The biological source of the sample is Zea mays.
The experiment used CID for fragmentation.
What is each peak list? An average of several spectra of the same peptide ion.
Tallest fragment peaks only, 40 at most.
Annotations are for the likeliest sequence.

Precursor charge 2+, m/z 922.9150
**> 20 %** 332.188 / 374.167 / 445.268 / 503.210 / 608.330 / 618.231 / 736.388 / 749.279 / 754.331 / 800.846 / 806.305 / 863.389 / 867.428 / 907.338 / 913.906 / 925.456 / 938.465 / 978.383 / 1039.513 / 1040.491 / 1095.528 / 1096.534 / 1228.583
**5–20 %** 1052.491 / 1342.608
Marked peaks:
ion	m/z
y10	1096.534
b5	618.231
y5	608.330
y8	938.465
parent-H2O(2+)	913.906
y7	867.428
b6	749.279
y6	736.388
b9	978.383
y14(2+)	800.846
y3	332.188
y4	445.268
y9	1039.513
b3	374.167
b4	503.210
b8	907.338
b7	806.305
y12	1342.608
Assignment: LMEEDMGTAMQYLQGK [near certain, 99%]
Mods: none; Elemental formula: C77H125N19O27S3; Calculated monoisotopic mass: 1843.8154 Da; Share of listed intensity explained: 82%